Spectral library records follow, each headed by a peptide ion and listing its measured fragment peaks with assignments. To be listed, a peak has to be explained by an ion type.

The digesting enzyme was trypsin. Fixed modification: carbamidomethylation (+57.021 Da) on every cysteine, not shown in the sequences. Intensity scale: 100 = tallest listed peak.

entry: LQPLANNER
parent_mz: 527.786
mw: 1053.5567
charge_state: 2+
| Product m/z | Intensity [%] | ion |
| ---: | ---: | ---: |
| 86.097 | 100 | Imm-L/I |
| 813.422 | 91 | y7 |
| 407.215 | 67 | y7++ |
| 242.150 | 56 | b2 |
| 603.286 | 37 | y5 |
| 225.123 | 30 | b2-NH3 |
| 183.150 | 28 | int. PL-CO |
| 211.145 | 13 | int. PL |
| 716.368 | 13 | y6 |
| 84.045 | 9 | Imm-E-H2O |
| 532.249 | 8 | y4 |
| 175.119 | 7 | y1 |
| 214.155 | 5 | a2 |
| 462.239 | 2 | y8-H2O++ |
| 463.234 | 2 | y8-NH3++ isotope |
| 462.734 | 2 | y8-NH3++ |
| 282.183 | 2 | int. PLA |
END
How sure: 0.99